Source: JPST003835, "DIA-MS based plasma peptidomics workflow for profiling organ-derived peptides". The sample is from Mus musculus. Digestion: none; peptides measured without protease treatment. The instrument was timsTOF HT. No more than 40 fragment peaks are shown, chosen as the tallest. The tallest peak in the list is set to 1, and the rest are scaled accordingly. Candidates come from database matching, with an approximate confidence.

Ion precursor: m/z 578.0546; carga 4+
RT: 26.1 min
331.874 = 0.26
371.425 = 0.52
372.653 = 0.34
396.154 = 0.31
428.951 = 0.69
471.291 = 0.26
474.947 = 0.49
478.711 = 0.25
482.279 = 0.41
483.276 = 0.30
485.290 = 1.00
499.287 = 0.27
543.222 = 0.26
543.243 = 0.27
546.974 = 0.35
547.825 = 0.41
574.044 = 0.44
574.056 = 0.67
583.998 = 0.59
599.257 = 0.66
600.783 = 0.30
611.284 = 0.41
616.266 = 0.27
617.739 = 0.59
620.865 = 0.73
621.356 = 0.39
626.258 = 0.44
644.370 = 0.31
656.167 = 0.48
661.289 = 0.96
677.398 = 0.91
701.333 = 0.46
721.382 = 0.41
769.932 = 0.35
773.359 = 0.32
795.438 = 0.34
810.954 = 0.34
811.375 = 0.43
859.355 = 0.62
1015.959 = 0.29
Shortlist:
#1 FEEHTQSPIFLGKVVDPTHK (0.90)
Mods: none
Elemental formula: C106H161N27O31
Precursor error: +1.8 ppm
Cleavages seen: 7 of 19
Protein match: Alpha-1-antitrypsin 1-1 (Serpina1a, P07758)
Position in protein: 394-413
Observed mass: 2308.189 Da
Explained peaks:
331.874 = 0.26 ?
371.425 = 0.52 ?
372.653 = 0.34 ?
396.154 = 0.31 internal-EEH
428.951 = 0.69 ?
471.291 = 0.26 ?
474.947 = 0.49 ?
478.711 = 0.25 b8(2+)
482.279 = 0.41 y4
483.276 = 0.30 ?
485.290 = 1.00 ?
499.287 = 0.27 ?
543.222 = 0.26 b4
543.243 = 0.27 ?
546.974 = 0.35 ?
547.825 = 0.41 ?
574.044 = 0.44 ?
574.056 = 0.67 ?
583.998 = 0.59 ?
599.257 = 0.66 ?
600.783 = 0.30 ?
611.284 = 0.41 ?
616.266 = 0.27 ?
617.739 = 0.59 ?
620.865 = 0.73 y11(2+)
621.356 = 0.39 ?
626.258 = 0.44 b5-H2O
644.370 = 0.31 ?
656.167 = 0.48 ?
661.289 = 0.96 ?
677.398 = 0.91 y12(2+)
701.333 = 0.46 ?
721.382 = 0.41 y19(3+)
769.932 = 0.35 ?
773.359 = 0.32 ?
795.438 = 0.34 y7
810.954 = 0.34 ?
811.375 = 0.43 ?
859.355 = 0.62 b7
1015.959 = 0.29 ?